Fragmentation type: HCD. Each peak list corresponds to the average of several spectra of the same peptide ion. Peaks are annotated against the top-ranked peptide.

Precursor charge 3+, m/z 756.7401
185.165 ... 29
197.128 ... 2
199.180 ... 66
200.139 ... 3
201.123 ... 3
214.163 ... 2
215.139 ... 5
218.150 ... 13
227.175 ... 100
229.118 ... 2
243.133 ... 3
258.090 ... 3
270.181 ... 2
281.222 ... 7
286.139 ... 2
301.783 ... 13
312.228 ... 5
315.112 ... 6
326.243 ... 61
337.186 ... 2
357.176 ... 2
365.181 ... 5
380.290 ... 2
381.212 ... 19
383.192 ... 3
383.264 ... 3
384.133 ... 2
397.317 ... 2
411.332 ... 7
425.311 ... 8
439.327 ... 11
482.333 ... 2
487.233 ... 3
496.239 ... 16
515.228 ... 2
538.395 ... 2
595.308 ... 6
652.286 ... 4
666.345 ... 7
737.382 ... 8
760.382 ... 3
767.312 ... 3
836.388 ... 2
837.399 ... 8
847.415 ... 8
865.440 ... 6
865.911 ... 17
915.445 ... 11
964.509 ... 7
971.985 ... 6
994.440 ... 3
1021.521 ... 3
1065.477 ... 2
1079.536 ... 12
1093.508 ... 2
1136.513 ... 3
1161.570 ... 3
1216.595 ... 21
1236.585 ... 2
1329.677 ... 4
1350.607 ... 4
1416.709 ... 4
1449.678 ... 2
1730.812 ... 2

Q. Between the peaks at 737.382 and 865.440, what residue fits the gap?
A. The observed gap, 128.058, agrees with the residue mass of glutamine (Q), 128.059.

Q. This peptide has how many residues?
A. Peptide length = 21 residues.

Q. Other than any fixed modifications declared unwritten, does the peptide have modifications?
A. Yes. On the peptide: carbamidomethylation on C8.

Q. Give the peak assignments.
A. 227.175 = b_2 | 199.180 = a_2 | 326.243 = b_3 | 1216.595 = y_11 | 381.212 = y_3 | 865.911 = y_16²⁺ | 496.239 = y_4 | 218.150 = y_2 | 1079.536 = y_10 | 915.445 = y_17²⁺ | 439.327 = b_4 | 737.382 = y_7 | 837.399 = y_15²⁺ | 425.311 = internal LVIV | 964.509 = y_9 | 666.345 = y_6 | 411.332 = a_4 | 595.308 = y_5 | 865.440 = y_8 | 315.112 = internal GPC(cam) | 971.985 = y_18²⁺ | 312.228 = internal VIV | 1416.709 = y_13 | 1329.677 = y_12 | 201.123 = y_2-NH3 | 1021.521 = y_19²⁺ | 258.090 = internal PC(cam) | 200.139 = y_2-H2O | 286.139 = internal AVD | 357.176 = internal AAVD | 1730.812 = y_16 | 538.395 = b_5 | 270.181 = internal IVG

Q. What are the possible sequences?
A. LLVIVGPC(cam)SIHDVQAAVDYAK
How sure: 0.99

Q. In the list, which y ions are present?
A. y2, y3, y4, y5, y6, y7, y8, y9, y10, y11, y12, y13, y15, y16, y17, y18 and y19.